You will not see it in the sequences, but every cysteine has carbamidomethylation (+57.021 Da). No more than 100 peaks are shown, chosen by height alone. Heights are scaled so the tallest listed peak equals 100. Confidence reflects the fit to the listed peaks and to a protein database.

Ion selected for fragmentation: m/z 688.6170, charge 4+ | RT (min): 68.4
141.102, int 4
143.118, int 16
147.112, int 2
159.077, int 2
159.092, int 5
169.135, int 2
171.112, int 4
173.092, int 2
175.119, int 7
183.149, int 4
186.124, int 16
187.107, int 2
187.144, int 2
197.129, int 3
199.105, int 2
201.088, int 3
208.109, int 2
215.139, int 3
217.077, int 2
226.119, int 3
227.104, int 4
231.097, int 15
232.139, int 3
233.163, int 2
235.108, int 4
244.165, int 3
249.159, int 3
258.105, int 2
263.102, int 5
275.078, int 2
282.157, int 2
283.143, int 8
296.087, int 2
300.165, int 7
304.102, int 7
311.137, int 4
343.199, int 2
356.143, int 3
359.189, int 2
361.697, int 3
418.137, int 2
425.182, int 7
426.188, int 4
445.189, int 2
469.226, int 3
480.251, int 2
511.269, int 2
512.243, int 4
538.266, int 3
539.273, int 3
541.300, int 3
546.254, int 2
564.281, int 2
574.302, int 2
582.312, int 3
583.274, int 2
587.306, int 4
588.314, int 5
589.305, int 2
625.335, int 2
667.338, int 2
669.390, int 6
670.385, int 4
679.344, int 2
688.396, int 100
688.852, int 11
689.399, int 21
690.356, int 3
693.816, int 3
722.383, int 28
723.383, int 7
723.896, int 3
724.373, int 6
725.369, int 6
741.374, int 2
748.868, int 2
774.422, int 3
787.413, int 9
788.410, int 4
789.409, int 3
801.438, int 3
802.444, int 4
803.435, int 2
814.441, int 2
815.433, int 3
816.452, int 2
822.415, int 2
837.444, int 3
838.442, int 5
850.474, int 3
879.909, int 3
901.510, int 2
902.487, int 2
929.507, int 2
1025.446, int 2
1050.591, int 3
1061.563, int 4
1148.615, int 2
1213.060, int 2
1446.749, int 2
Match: GKNPEELIWHTPEGISIKPLYSSR [fairly confident]
Mods: none | Monoisotopic mass: 2750.4392 Da | Precursor error: -0.1 ppm | Intensity explained: 22% | Backbone bonds with an ion: 10 of 23 | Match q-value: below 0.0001 | Protein's organism: Bos taurus | Observed mass: 2750.439 Da | Residues whose order the peaks leave open: G1-K2, P4-H10, P12-I15, S16-I17, Y21-S23
Matched peaks: [(159.092, "immonium W"), (175.119, "y1"), (186.124, "b2"), (282.157, "b3-H2O"), (283.143, "b3-NH3"), (300.165, "b3"), (356.143, "internal PEE"), (361.697, "y6^2"), (469.226, "internal PEEL"), (512.243, "y4"), (582.312, "internal PEELI"), (625.335, "y5"), (722.383, "y6"), (723.383, "y6 13C"), (723.896, "y13^2"), (774.422, "y14^2"), (850.474, "y7"), (1050.591, "y9")]

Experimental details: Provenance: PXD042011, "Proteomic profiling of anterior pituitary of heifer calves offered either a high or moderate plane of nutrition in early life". Sample organism: Bos taurus. Conditions of this sample: material: anterior pituitary; time: 21 weeks of age. The enzyme used for digestion was trypsin. Which instrument and fragmentation? Q Exactive HF and HCD.